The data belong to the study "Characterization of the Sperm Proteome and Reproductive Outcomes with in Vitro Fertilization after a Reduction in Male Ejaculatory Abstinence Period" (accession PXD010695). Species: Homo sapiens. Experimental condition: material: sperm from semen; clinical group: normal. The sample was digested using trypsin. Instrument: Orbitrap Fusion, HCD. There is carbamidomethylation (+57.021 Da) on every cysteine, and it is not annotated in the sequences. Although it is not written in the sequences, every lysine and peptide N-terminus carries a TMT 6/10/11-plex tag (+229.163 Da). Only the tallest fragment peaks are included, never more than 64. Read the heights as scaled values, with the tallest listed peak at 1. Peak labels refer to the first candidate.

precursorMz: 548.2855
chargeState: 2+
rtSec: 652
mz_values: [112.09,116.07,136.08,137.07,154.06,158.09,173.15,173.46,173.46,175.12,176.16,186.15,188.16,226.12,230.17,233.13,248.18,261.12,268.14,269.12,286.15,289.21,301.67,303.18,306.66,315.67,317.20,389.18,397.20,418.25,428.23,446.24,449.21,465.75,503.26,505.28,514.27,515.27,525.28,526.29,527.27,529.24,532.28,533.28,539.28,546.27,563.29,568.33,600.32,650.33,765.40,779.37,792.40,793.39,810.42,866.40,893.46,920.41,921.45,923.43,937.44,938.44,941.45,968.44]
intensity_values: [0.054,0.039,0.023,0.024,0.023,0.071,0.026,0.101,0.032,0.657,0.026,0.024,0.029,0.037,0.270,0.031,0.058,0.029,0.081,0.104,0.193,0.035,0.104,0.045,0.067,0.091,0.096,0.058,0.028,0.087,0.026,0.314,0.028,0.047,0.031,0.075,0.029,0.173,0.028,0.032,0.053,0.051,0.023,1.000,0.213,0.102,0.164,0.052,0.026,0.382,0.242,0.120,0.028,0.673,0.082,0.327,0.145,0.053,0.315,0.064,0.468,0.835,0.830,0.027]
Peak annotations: 175.12 = y(1), 303.18 = y(2), 563.29 = y(4), 650.33 = y(5), 779.37 = y(6), 317.20 = b(1), 446.24 = b(2), 533.28 = b(3), 793.39 = b(5), 921.45 = b(6), 158.09 = y(1)-NH3, 286.15 = y(2)-NH3, 449.21 = y(3)-NH3, 546.27 = y(4)-NH3, 428.23 = b(2)-H2O, 515.27 = b(3)-H2O, 289.21 = a(1), 418.25 = a(2), 505.28 = a(3), 765.40 = a(5), 893.46 = a(6), 539.28 = precursor-H2O²⁺, 233.13 = internal PY-CO, 261.12 = internal PY, 389.18 = internal PYQ, 112.09 = R-NH3 immonium, 136.08 = Y immonium, 230.17 = cleaved tag
Suggested sequence: SESPYQR [99%]
PTMs: only the fixed ones; Chemical formula: C44[13C]4H75N12[15N]O16; Calculated mass: 1094.5559 Da; Precursor error: +0.5 ppm; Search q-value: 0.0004; Protein match: Importin-4 (IPO4, Q8TEX9); Stretches of unproven order: P4-Y5